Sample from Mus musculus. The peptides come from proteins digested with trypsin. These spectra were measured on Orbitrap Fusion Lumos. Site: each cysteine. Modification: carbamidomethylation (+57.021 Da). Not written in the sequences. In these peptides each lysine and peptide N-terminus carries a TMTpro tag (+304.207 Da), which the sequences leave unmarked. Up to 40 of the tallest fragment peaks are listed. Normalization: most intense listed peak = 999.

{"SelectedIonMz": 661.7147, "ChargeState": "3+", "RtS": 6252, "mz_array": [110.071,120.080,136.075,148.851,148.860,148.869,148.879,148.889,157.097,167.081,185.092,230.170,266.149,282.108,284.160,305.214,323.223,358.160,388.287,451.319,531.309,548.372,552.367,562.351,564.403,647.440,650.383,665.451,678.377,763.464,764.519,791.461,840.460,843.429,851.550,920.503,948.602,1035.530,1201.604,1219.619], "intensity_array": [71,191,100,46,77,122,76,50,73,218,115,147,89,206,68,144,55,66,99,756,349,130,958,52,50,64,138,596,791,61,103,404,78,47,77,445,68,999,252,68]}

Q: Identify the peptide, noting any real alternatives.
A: PEFLEDPSVLTK, probability 99%

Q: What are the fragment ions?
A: y_1 (451.319), y_2 (552.367), y_3 (665.451), y_4 (764.519), y_5 (851.550), y_6 (948.602), b_2 (531.309), b_3 (678.377), b_4 (791.461), b_5 (920.503), b_6 (1035.530), b_8 (1219.619), y_3-H2O (647.440), b_8-H2O (1201.604), a_3 (650.383), a_4 (763.464), int. PS-CO (157.097), int. PS-H2O (167.081), int. PS (185.092), int. PSV-H2O (266.149), int. PSV (284.160), int. LED (358.160), F immonium (120.080), intact tag (305.214)

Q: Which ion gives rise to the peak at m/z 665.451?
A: m/z 665.451 corresponds to y_3, i.e. the last 3 residues (LTK), charge 1+.

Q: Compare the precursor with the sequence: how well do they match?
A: Taking 661.7147 as the calculated m/z, the error equals +0.1 ppm.